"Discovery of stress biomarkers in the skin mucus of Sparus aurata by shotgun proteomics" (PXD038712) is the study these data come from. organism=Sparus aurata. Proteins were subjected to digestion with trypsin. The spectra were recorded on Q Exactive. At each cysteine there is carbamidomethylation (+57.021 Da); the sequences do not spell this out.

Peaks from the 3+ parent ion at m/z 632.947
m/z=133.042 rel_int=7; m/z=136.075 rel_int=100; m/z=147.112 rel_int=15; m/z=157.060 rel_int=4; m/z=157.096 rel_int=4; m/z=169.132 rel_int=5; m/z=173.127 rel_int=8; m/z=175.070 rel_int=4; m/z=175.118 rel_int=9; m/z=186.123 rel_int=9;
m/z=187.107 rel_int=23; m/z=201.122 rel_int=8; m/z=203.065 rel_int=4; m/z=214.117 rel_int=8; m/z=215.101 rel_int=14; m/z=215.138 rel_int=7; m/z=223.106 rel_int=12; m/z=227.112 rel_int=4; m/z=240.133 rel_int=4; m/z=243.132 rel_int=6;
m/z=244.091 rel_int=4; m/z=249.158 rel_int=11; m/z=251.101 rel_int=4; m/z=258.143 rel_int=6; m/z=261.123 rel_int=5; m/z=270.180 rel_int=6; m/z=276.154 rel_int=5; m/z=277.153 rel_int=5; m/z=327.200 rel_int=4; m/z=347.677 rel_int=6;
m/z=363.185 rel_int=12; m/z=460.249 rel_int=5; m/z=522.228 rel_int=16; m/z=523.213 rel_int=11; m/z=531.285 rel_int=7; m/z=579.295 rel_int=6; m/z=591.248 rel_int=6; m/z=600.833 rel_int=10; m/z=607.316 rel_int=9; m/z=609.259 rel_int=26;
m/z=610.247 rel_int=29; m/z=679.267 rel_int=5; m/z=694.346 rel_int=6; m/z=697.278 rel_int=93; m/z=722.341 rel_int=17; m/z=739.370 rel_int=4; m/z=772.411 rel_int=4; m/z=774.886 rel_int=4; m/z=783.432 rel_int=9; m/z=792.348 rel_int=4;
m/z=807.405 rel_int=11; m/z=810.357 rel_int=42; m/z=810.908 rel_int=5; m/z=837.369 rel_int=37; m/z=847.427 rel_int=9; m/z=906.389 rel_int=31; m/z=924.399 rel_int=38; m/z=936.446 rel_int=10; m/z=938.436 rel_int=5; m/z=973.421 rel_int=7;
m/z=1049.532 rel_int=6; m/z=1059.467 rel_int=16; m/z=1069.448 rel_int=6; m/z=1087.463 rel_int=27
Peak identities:
- 147.112: y1 +K
- 276.154: y2 +E
- 363.185: y3 +S
- 523.213: y4 +C
- 610.247: y5 +S
- 697.278: y6 +S
- 810.357: y7 +L
- 973.421: y8 +Y
- 522.228: b4
- 609.259: b5 +S
- 722.341: b6 +I
- 837.369: b7 +D
- 924.399: b8 +S
- 1087.463: b9 +Y
- 258.143: y2-H2O
- 679.267: y6-H2O
- 792.348: y7-H2O
- 227.112: b2-NH3
- 591.248: b5-H2O
- 906.389: b8-H2O
- 1069.448: b9-H2O
- 694.346: a6
- 1059.467: a9
- 157.060: SS-H2O internal
- 173.127: SI-CO internal
- 175.070: SS internal
- 201.122: SI internal
- 203.065: DS internal
- 223.106: SY-CO internal
- 249.158: YL-CO internal
- 251.101: SY internal
- 277.153: YL internal
- 133.042: immonium C(cam)
- 136.075: immonium Y
Peptide candidates: {"SRYDSIDSYLSSCSEK": 0.99}
Modifications: only the fixed ones
Calculated mass: 1895.8207 Da
Explained intensity: 74%
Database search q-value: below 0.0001
From protein: Glutamate--cysteine ligase (GCLC, A0A671YMG1)
Location: 328-343
Taxon: Sparus aurata
Neutral mass: 1895.819 Da
Residues whose order the peaks leave open: S1-D4